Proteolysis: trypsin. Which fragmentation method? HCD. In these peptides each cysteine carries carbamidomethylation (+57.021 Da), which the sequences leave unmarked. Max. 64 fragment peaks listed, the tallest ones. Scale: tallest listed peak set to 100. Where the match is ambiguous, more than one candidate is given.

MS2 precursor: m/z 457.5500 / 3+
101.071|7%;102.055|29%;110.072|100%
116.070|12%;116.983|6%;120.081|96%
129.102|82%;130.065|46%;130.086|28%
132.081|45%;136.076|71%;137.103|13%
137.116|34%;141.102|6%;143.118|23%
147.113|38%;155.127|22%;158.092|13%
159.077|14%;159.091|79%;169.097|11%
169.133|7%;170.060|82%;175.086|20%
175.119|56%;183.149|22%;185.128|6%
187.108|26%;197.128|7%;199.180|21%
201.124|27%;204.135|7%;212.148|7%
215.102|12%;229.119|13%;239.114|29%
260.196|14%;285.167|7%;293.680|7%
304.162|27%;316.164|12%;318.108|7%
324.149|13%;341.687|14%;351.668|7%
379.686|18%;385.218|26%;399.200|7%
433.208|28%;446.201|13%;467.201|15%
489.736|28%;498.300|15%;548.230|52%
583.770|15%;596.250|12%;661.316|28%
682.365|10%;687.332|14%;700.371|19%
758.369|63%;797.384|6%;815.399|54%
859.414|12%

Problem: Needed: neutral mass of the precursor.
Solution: 1369.628 Da, obtained as 3 × (m/z − 1.00728).

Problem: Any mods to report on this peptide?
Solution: None.

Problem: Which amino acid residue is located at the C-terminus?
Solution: Arginine, i.e. R.

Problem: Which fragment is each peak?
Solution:
- 175.12: y1 +R
- 304.16: y2 +E
- 433.21: y3 +E
- 548.23: y4 +D
- 661.32: y5 +L
- 758.37: y6 +P
- 379.69: y6++
- 859.41: y7 +T
- 158.09: y1-NH3
- 489.74: y8-H2O++
- 583.77: y10-H2O++
- 102.06: immonium E
- 110.07: immonium H
- 159.09: immonium W

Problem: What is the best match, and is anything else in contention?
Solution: WSTHTPLDEER
Match probability: 0.99
Alternative assignments: none close

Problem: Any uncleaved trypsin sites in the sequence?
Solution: No, none.